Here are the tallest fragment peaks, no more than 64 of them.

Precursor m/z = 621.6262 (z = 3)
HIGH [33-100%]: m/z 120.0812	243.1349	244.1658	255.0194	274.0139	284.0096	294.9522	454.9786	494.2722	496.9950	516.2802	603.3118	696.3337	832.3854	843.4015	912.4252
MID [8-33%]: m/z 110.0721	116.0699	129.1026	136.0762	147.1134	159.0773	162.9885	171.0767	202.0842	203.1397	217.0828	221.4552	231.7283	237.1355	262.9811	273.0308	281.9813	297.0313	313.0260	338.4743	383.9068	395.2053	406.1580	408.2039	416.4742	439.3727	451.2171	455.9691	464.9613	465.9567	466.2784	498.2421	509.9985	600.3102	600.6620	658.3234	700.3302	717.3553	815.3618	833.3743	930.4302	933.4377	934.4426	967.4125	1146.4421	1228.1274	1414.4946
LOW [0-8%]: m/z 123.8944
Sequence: ASVHVSDFSTDNSGSQPK
Confidence in the match: 99%
Modifications: none | Molecular formula: C77H119N23O31 | Calculated monoisotopic mass: 1861.8442 Da | Error: +6.7 ppm | Bond coverage: 12 of 17 | Species: Homo sapiens | Residues whose order the peaks leave open: A1-S2, V3-H4, S6-D7, G14-Q16
Annotation:
mz,ion
110.07,immonium H
120.08,immonium F
129.10,y1-H2O
147.11,y1
159.08,b2
202.08,int NS
217.08,int TD
237.14,int VH
244.17,y2
395.21,b4
466.28,a5
494.27,b5
516.28,y5
603.31,y6
696.33,b7
700.33,y7-NH3
717.36,y7
815.36,y8-NH3
832.39,y8
843.40,b8
912.43,b9-H2O
930.43,b9
933.44,y9
934.44,y9 isotope

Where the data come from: Sample: Homo sapiens. These are HCD spectra.